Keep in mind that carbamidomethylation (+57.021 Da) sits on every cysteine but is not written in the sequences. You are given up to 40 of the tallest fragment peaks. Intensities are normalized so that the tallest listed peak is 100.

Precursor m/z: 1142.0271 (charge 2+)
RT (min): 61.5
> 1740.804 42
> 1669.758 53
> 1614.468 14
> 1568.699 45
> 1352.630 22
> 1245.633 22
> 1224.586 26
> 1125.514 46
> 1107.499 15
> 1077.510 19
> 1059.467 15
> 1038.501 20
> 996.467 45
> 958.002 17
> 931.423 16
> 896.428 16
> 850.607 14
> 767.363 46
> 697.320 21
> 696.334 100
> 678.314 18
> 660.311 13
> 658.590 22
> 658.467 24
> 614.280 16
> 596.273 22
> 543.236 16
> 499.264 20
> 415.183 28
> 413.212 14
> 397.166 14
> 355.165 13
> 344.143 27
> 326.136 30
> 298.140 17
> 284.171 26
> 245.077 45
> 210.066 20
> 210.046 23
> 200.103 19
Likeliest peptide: EDVAQATSEQVETQAPADEHK (prob. 99%)
PTMs: none | Elemental formula: C93H147N27O40 | Precursor error: +4.3 ppm | Explained intensity: 74% | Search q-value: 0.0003 | Protein match: 32 kDa GBP (lec-2, Q20684) | Taxon: Caenorhabditis elegans | Observed mass: 2282.040 Da | Order taken from the database: S8-E9, T13-Q14, P16-D18, H20-K21
What each peak is: 200.103: internal AQ; 245.077: b2; 284.171: y2; 326.136: b3-H2O; 344.143: b3; 397.166: b4-H2O; 413.212: y3; 415.183: b4; 543.236: b5; 596.273: b6-H2O; 614.280: b6; 678.314: y6-H2O; 696.334: y6; 697.320: b7-H2O; 767.363: y7; 996.467: y9; 1059.467: b10; 1077.510: y20 2+; 1107.499: y10-H2O; 1125.514: y10; 1224.586: y11; 1352.630: y12; 1568.699: y14; 1669.758: y15; 1740.804: y16

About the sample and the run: The study covers Caenorhabditis elegans and Homo sapiens. enzyme=trypsin. MS/MS on Q Exactive HF, fragmentation by HCD.